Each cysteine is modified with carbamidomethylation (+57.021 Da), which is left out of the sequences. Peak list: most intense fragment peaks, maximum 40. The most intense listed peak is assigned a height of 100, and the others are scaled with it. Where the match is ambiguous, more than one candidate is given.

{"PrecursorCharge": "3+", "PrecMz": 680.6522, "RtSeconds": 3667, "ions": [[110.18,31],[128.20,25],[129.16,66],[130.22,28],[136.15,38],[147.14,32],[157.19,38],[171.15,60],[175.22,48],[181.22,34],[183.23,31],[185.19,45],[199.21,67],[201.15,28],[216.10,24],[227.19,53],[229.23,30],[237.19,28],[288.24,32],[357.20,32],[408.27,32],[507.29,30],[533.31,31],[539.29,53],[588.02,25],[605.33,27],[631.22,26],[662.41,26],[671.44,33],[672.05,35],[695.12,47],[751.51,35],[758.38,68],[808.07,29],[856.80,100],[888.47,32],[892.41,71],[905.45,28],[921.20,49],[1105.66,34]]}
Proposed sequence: AGVPTVPGSDGPLGDDMNANR - probable, 90%
PTMs: none
Formula: C83H134N26O32S
Theoretical neutral mass: 2038.9378 Da
Share of listed intensity explained: 28%
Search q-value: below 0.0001
Order not shown by the fragments: A1-G2, V3-T5, P7-L13, G14-D16, M17-N20
Matched peaks: 129.16 -> b2, 157.19 -> y1-H2O, 175.22 -> y1, 408.27 -> b5-H2O, 507.29 -> b6-H2O, 605.33 -> y5, 662.41 -> b8-NH3, 758.38 -> y15(2+), 808.07 -> y16(2+), 892.41 -> y8

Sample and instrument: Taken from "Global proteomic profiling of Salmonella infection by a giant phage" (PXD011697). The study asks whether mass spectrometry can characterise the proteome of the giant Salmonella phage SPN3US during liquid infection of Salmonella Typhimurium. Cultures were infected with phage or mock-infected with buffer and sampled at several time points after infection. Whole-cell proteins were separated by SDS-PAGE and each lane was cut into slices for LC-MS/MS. Conditions of this sample: organism: Salmonella enterica serovar Typhimurium; material: cells; medium: M9CA medium with glucose. The sample was digested using trypsin. Instrument | Orbitrap Fusion Lumos. Fragments were measured at unit resolution, so match them within 0.5 m/z.